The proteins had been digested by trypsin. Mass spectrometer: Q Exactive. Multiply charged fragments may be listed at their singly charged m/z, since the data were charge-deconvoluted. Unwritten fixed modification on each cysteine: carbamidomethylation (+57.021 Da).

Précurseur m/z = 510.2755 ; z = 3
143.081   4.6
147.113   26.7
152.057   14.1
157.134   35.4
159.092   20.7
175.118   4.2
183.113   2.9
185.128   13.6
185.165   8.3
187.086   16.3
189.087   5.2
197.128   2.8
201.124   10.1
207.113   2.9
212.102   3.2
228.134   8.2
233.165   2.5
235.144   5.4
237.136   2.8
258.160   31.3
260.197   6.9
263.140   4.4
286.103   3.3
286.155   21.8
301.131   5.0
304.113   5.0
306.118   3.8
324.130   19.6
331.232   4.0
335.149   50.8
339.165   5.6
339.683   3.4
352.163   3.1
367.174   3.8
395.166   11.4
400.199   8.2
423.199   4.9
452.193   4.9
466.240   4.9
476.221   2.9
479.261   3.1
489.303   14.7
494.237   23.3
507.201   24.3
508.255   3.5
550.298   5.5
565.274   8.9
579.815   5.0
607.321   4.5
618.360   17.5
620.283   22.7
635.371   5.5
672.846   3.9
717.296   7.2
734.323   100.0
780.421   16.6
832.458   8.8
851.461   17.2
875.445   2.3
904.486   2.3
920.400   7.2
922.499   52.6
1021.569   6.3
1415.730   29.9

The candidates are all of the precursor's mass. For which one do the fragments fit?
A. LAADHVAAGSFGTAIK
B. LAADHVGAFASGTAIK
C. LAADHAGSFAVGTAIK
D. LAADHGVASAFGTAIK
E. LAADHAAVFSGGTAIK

(A)

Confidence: 99%
Fragment ions:
mz,ion
922.499,y10
157.134,a2
1415.730,y15
147.113,y1
324.130,internal ADH
618.360,y6-H2O
851.461,y9
780.421,y8
489.303,y5
185.128,b2
395.166,internal AADH
260.197,y2
1021.569,y11
579.815,y12²⁺
423.199,internal ADHV
607.321,b6
331.232,y3
672.846,y14²⁺
508.255,b5
339.683,b7²⁺
352.163,internal DHV
875.445,b10-H2O
904.486,y10-H2O